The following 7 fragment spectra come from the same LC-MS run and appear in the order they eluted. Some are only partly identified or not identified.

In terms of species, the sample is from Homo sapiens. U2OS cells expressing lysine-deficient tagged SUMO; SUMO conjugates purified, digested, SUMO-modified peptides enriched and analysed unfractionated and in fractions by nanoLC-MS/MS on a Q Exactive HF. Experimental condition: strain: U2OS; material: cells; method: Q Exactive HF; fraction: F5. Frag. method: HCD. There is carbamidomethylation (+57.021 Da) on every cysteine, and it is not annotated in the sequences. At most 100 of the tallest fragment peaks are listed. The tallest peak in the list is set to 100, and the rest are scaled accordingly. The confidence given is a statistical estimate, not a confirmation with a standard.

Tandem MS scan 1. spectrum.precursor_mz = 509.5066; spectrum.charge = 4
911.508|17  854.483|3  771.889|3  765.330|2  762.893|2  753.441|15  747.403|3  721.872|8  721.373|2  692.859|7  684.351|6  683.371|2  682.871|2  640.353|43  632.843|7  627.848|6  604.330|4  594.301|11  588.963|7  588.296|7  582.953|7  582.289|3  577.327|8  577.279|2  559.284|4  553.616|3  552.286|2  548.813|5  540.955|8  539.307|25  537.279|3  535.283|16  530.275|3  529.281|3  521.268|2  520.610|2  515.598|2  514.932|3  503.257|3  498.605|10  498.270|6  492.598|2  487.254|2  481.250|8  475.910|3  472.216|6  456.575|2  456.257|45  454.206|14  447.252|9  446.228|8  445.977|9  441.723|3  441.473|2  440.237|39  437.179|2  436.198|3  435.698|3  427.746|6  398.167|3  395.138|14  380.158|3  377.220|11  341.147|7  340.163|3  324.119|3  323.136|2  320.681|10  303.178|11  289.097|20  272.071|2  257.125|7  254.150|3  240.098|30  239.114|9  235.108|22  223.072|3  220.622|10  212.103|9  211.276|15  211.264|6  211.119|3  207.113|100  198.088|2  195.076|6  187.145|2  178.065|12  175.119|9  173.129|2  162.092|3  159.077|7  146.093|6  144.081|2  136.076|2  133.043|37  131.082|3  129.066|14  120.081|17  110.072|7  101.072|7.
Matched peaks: 175.119 -> y1 | 303.178 -> y2 | 440.237 -> y3 | 220.622 -> y3++ | 539.307 -> y4 | 640.353 -> y5 | 320.681 -> y5++ | 753.441 -> y6 | 377.220 -> y6++ | 854.483 -> y7 | 427.746 -> y7++ | 911.508 -> y8 | 456.257 -> y8++ | 521.268 -> y13+++ | 289.097 -> b2 | 447.252 -> y8-H2O++ | 272.071 -> b2-NH3 | 101.072 -> a1 | 395.138 -> SFC internal | 110.072 -> imm H | 120.081 -> imm F | 133.043 -> imm C(cam)
Top candidate: QCGKSFCQKGTLTVHQR, probability 0.99
Modified residues: only the fixed ones
Molecular formula: C84H139N29O26S2
Monoisotopic mass: 2033.9887 Da

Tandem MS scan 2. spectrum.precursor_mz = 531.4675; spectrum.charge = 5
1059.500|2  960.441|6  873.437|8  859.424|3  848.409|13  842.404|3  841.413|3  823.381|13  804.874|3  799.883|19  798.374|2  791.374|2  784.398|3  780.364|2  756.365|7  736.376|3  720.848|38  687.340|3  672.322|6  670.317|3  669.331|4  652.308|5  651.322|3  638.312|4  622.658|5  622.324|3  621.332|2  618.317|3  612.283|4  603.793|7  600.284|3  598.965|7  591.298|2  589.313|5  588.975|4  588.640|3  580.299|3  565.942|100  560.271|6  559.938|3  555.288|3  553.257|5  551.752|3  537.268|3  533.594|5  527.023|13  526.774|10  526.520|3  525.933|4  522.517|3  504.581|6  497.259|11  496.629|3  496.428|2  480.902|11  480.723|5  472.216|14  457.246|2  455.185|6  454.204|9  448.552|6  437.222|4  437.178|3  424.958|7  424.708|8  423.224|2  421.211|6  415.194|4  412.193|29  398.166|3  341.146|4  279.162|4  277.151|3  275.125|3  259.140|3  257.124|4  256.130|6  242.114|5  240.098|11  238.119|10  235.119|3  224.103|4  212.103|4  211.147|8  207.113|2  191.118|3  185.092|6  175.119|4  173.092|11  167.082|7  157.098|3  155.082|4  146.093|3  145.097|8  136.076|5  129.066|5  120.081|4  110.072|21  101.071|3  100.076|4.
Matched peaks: 175.119 -> y1 | 497.259 -> y4 | 612.283 -> y5 | 823.381 -> y7 | 412.193 -> y7++ | 960.441 -> y8 | 480.723 -> y8++ | 1059.500 -> y9 | 603.793 -> y10++ | 672.322 -> y11++ | 448.552 -> y11+++ | 720.848 -> y12++ | 480.902 -> y12+++ | 756.365 -> y13++ | 504.581 -> y13+++ | 799.883 -> y14++ | 533.594 -> y14+++ | 848.409 -> y15++ | 565.942 -> y15+++ | 598.965 -> y16+++ | 791.374 -> y14-NH3++ | 145.097 -> AT-CO internal | 155.082 -> AT-H2O internal | 157.098 -> PS-CO internal | 167.082 -> PS-H2O internal | 173.092 -> AT internal | 185.092 -> PS internal | 212.103 -> PN internal | 235.119 -> PH internal | 238.119 -> PSA-H2O internal | 256.130 -> PSA internal | 618.317 -> PHFVH internal | 110.072 -> imm H | 120.081 -> imm F
Top candidate: (+43.01)-N(+0.98)GKKATSKVPSAPHFVHPNDHANR, probability 0.80; (+43.01)-NGKKATSKVPSAPHFVHPNDHANR with an M+1 precursor, probability 0.10
Deamidation and a 13C precursor both add about 1 Da.

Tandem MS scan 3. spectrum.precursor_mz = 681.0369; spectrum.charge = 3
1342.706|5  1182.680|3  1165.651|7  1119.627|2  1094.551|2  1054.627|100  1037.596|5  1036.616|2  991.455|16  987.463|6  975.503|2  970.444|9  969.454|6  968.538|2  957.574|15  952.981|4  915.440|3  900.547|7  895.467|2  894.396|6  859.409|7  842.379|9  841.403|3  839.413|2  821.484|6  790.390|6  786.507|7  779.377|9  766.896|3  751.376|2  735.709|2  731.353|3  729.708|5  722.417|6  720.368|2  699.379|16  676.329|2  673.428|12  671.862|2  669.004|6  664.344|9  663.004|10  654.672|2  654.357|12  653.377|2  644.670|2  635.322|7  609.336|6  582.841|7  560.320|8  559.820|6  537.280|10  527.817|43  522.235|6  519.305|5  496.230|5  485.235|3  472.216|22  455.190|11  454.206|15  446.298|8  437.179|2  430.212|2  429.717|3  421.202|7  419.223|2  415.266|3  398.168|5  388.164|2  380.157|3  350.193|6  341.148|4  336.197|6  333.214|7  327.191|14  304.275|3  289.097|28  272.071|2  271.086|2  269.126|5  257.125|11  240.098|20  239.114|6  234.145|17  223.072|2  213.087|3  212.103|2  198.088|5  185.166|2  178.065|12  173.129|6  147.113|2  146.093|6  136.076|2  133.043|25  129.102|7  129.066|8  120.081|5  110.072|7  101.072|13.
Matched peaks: 147.113 -> y1 | 234.145 -> y2 | 333.214 -> y3 | 446.298 -> y4 | 673.428 -> y6 | 786.507 -> y7 | 900.547 -> y8 | 957.574 -> y9 | 1054.627 -> y10 | 527.817 -> y10++ | 1182.680 -> y11 | 1342.706 -> y12 | 671.862 -> y12++ | 129.102 -> y1-H2O | 1036.616 -> y10-H2O | 1037.596 -> y10-NH3 | 519.305 -> y10-NH3++ | 1165.651 -> y11-NH3 | 582.841 -> y11-H2O++ | 676.329 -> b11-NH3++ | 269.126 -> PGN internal | 388.164 -> VCQ internal | 609.336 -> PGNLNI internal | 101.072 -> imm Q | 133.043 -> imm C(cam)
Top candidate: (+42.01)-CLRKVCQPGNLNILVSK, probability 0.90
Modified residues: acetylation on the N-terminus
Molecular formula: C87H153N27O25S2
Monoisotopic mass: 2040.0972 Da

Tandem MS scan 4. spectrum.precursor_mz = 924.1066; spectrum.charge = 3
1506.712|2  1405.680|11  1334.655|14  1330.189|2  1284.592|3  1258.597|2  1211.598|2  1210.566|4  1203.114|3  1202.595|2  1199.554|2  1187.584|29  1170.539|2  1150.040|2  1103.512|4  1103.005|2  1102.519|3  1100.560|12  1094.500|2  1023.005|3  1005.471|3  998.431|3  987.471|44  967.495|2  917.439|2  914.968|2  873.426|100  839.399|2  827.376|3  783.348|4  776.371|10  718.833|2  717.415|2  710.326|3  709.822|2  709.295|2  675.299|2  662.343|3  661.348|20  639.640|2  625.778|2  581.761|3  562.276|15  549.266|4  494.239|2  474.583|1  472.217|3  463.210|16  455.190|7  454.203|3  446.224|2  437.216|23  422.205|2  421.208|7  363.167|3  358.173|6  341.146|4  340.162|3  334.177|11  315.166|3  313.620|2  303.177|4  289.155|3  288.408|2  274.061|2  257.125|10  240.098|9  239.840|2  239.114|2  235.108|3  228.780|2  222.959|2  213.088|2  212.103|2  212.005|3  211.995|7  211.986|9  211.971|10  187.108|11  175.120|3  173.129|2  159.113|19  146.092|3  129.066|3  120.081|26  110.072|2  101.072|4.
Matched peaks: 175.120 -> y1 | 303.177 -> y2 | 463.210 -> y3 | 562.276 -> y4 | 661.348 -> y5 | 776.371 -> y6 | 873.426 -> y7 | 437.216 -> y7++ | 987.471 -> y8 | 494.239 -> y8++ | 1100.560 -> y9 | 1187.584 -> y10 | 1334.655 -> y11 | 1405.680 -> y12 | 1150.040 -> y20++ | 472.217 -> b4 | 718.833 -> b13++ | 454.203 -> b4-H2O | 455.190 -> b4-NH3 | 581.761 -> b10-H2O++ | 709.822 -> b13-H2O++ | 710.326 -> b13-NH3++ | 827.376 -> b15-NH3++ | 159.113 -> SV-CO internal | 187.108 -> SV internal | 212.103 -> NP internal | 213.088 -> PD internal | 235.108 -> FS internal | 315.166 -> SLN internal | 334.177 -> SVF internal | 363.167 -> FSQ internal | 421.208 -> SVFS internal | 101.072 -> imm Q | 120.081 -> imm F
Top candidate: GEQ(+0.98)RSVFSQCGKAFSLNPDVVCQR, probability 0.75; GEQR(+0.98)SVFSQCGKAFSLNPDVVCQR, probability 0.15; GEQRSVFSQ(+0.98)CGKAFSLNPDVVCQR, probability 0.05
The site of the modification is ambiguous.

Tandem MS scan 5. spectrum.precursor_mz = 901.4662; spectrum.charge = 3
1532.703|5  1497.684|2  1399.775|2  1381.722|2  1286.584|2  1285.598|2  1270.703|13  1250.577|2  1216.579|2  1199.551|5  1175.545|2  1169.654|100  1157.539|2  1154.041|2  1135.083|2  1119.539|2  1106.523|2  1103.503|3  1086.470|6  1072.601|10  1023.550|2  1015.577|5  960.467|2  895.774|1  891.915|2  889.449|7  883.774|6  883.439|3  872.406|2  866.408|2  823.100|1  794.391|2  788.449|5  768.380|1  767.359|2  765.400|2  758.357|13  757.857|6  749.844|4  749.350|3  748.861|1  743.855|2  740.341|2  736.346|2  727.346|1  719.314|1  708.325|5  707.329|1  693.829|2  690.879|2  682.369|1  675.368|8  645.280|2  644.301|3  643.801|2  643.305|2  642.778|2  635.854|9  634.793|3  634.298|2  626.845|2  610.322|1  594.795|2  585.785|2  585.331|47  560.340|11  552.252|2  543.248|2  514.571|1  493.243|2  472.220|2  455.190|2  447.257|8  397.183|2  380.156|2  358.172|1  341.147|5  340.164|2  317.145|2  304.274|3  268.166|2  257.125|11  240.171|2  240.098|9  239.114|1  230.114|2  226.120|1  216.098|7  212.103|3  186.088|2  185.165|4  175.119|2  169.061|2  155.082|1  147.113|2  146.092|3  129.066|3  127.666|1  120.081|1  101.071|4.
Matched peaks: 147.113 -> y1 | 447.257 -> y5 | 560.340 -> y6 | 675.368 -> y7 | 788.449 -> y8 | 1015.577 -> y10 | 1072.601 -> y11 | 1169.654 -> y12 | 585.331 -> y12++ | 1270.703 -> y13 | 635.854 -> y13++ | 626.845 -> y13-H2O++ | 1381.722 -> y14-NH3 | 690.879 -> y14-H2O++ | 340.164 -> b2-NH3 | 155.082 -> PG internal | 212.103 -> QT-H2O internal | 216.098 -> SQ internal | 230.114 -> QT internal | 268.166 -> PGI internal | 317.145 -> SQT internal | 610.322 -> PGINLD internal | 101.071 -> imm Q
Top candidate: (+42.01)-WKVICKSCISQTPGINLDLGSGVK, probability 0.90
Modified residues: acetylation on the N-terminus
Molecular formula: C118H196N32O36S2
Monoisotopic mass: 2701.3931 Da

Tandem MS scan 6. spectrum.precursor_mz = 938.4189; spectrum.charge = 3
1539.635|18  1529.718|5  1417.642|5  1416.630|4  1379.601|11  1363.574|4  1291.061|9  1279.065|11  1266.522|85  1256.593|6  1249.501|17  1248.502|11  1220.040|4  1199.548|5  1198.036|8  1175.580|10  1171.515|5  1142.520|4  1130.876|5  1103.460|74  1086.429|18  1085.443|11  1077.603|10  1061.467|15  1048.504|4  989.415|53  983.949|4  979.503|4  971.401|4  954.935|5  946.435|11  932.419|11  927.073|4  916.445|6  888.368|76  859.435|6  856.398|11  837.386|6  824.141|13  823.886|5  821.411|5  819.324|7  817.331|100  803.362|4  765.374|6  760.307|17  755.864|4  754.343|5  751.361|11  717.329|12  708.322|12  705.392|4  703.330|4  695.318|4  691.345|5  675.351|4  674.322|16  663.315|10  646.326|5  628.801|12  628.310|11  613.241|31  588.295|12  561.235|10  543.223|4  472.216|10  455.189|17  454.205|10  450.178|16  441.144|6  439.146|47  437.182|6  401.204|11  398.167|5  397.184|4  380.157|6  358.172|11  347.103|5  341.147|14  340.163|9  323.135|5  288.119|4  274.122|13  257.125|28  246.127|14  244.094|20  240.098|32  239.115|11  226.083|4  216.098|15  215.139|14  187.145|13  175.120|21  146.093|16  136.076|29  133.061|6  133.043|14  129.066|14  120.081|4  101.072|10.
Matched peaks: 175.120 -> y1 | 450.178 -> y3 | 613.241 -> y4 | 760.307 -> y5 | 817.331 -> y6 | 888.368 -> y7 | 989.415 -> y8 | 1103.460 -> y9 | 1266.522 -> y10 | 1379.601 -> y11 | 1539.635 -> y12 | 971.401 -> y8-H2O | 1085.443 -> y9-H2O | 1086.429 -> y9-NH3 | 543.223 -> y9-H2O++ | 1248.502 -> y10-H2O | 1249.501 -> y10-NH3 | 1256.593 -> b10-H2O | 628.801 -> b10-H2O++ | 1416.630 -> b11-H2O | 1529.718 -> b12-H2O | 932.419 -> prec-H2O+++ | 101.072 -> AG-CO internal | 129.066 -> AG internal | 187.145 -> LT-CO internal | 215.139 -> LT internal | 216.098 -> NT internal | 246.127 -> CL-CO internal | 274.122 -> CL internal | 288.119 -> TGE internal | 347.103 -> GEC internal | 401.204 -> LTGE internal | 120.081 -> imm F | 133.043 -> imm C(cam) | 136.076 -> imm Y | 1417.642 -> b11-H2O isotope
Top candidate: (+42.01)-CNRLTGECLKCIYNTAGFYCDR, probability 0.90; CNRLTGECLK(+42.01)CIYNTAGFYCDR, probability 0.10
The site of the modification is ambiguous.
Modified residues: acetylation on the N-terminus
Molecular formula: C117H181N35O38S4
Monoisotopic mass: 2812.2190 Da

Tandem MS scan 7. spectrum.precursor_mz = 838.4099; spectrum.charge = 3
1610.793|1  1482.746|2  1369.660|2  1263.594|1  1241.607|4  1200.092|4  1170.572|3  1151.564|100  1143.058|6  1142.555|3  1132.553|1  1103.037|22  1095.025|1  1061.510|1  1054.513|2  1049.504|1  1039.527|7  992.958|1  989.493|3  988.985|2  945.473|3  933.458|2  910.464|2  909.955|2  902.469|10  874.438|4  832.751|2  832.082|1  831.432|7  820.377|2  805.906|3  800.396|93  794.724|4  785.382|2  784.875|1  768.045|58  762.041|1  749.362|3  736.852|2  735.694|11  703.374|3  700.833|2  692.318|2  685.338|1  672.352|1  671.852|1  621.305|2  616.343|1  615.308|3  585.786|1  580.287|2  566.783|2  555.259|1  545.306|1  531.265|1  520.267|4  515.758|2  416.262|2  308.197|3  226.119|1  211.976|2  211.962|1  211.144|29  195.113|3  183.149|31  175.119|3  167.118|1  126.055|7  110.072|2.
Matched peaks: 175.119 -> y1 | 416.262 -> y3 | 545.306 -> y4 | 616.343 -> y5 | 703.374 -> y6 | 831.432 -> y7 | 1039.527 -> y9 | 520.267 -> y9++ | 1170.572 -> y10 | 585.786 -> y10++ | 1241.607 -> y11 | 621.305 -> y11++ | 1369.660 -> y12 | 685.338 -> y12++ | 1482.746 -> y13 | 874.438 -> y15++ | 909.955 -> y16++ | 945.473 -> y17++ | 988.985 -> y18++ | 1054.513 -> y19++ | 1103.037 -> y20++ | 735.694 -> y20+++ | 1151.564 -> y21++ | 768.045 -> y21+++ | 1200.092 -> y22++ | 800.396 -> y22+++ | 211.144 -> b2 | 308.197 -> b3 | 515.758 -> b10++ | 671.852 -> b13++ | 1610.793 -> b15 | 805.906 -> b15++ | 1142.555 -> y21-H2O++ | 1143.058 -> y21-NH3++ | 183.149 -> a2 | 832.082 -> prec-H2O+++ | 167.118 -> PP-CO internal | 195.113 -> PP internal | 555.259 -> PPMSAA internal | 110.072 -> imm H | 672.352 -> b13++ isotope | 910.464 -> y16++ isotope | 989.493 -> y18++ isotope
Top candidate: IPPPMSAAHQLQAMHAQSAELQR with an M+1 precursor, probability 0.90
Modified residues: none
Molecular formula: C107H174N34O32S2
Monoisotopic mass: 2511.2475 Da